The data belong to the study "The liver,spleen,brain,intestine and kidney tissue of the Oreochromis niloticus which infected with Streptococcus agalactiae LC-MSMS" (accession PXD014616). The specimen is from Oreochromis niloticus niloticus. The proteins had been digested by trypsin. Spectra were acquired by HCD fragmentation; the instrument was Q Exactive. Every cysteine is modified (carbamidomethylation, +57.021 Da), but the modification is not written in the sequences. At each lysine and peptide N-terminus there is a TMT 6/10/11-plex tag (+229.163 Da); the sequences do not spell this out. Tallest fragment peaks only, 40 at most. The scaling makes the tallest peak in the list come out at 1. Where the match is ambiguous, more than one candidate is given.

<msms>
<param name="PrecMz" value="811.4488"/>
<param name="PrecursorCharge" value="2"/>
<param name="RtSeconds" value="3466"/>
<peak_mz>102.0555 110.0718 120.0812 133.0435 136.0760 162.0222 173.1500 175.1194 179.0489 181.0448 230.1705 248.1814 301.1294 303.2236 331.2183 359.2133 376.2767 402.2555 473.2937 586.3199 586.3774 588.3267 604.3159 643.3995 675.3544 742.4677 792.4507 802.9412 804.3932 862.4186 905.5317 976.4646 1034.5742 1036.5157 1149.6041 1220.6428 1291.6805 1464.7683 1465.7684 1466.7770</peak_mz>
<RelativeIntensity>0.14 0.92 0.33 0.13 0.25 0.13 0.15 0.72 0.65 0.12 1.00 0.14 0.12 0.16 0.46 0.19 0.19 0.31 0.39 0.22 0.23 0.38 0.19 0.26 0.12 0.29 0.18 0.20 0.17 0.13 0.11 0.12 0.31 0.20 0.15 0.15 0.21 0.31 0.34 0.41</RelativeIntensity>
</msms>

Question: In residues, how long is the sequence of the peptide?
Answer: Length: 12 residues.

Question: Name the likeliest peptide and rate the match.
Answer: TAALGVYEHYLR [near certain, 99%]

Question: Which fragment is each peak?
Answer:
whole tag 230.1705
imm H 110.0718
y1 175.1194
b1 331.2183
b3 473.2937
y4 588.3267
b2 402.2555
b8 1034.5742
b6 742.4677
b5 643.3995
imm Y 136.0760
b4 586.3774
b9²⁺ 586.3199
y11 1291.6805
y8 1036.5157
prec-NH3²⁺ 802.9412
a1 303.2236
y9 1149.6041
y10 1220.6428
imm E 102.0555
y6-H2O 862.4186
HY internal 301.1294
b7 905.5317

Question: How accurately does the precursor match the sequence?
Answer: The error is +0.2 ppm, given a calculated m/z of 811.4486.

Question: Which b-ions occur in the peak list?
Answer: b1, b2, b3, b4, b5, b6, b7, b8 and b9.